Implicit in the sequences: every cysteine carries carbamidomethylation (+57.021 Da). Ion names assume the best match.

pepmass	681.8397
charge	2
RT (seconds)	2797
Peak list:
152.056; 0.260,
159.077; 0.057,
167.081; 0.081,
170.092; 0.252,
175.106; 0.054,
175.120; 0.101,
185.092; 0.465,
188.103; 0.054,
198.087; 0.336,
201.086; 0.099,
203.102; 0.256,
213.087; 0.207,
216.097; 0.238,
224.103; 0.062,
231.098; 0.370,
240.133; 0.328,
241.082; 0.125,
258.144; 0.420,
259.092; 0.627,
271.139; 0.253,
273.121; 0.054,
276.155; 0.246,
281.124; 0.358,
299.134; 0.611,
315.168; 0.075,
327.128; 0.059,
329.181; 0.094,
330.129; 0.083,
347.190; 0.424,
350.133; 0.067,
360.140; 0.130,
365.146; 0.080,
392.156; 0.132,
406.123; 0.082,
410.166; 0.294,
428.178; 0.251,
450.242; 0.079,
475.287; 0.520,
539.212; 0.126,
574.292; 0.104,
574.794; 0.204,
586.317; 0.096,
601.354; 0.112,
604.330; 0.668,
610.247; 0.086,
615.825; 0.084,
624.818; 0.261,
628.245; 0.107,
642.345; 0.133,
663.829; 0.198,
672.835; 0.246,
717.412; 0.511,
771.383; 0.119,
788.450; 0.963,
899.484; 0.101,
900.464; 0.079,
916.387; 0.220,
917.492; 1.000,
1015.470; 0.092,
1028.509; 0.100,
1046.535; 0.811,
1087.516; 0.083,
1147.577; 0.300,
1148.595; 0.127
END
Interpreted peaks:
| m/z | ion |
|---|---|
| 276.155 | y2 |
| 347.190 | y3 |
| 475.287 | y4 |
| 604.330 | y5 |
| 717.412 | y6 |
| 788.450 | y7 |
| 917.492 | y8 |
| 1046.535 | y9 |
| 1147.577 | y10 |
| 574.292 | y10++ |
| 624.818 | y11++ |
| 216.097 | b3 |
| 1087.516 | b11 |
| 258.144 | y2-H2O |
| 329.181 | y3-H2O |
| 586.317 | y5-H2O |
| 899.484 | y8-H2O |
| 900.464 | y8-NH3 |
| 450.242 | y8-H2O++ |
| 198.087 | b3-H2O |
| 299.134 | b4-H2O |
| 428.178 | b5-H2O |
| 188.103 | a3 |
| 672.835 | prec-H2O++ |
| 159.077 | internal-GT |
| 175.106 | internal-TT-CO |
| 185.092 | internal-TT-H2O |
| 201.086 | internal-EA |
| 203.102 | internal-TT |
| 213.087 | internal-TE-H2O |
| 231.098 | internal-TE |
| 241.082 | internal-EE-H2O |
| 259.092 | internal-EE |
| 330.129 | internal-EEA |
| 360.140 | internal-TEE |
Peptide: GGTTEEAIEKAEK (99%)
Modifications: none; Theoretical neutral mass: 1361.6674 Da; Mass error: -1.9 ppm; Explained intensity: 72%; Backbone bonds with an ion: 10 of 12; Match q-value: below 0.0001; Source protein: Leucine--tRNA ligase (leuS, Q5LMY0); Position in protein: 290-302; Observed mass: 1361.665 Da; Residues the ladder does not order: E12-K13

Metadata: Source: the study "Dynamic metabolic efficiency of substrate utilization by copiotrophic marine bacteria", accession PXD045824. The study covers Alteromonas macleodii and Ruegeria pomeroyi DSS-3. Digestion: trypsin. The measurements were made on Orbitrap Fusion.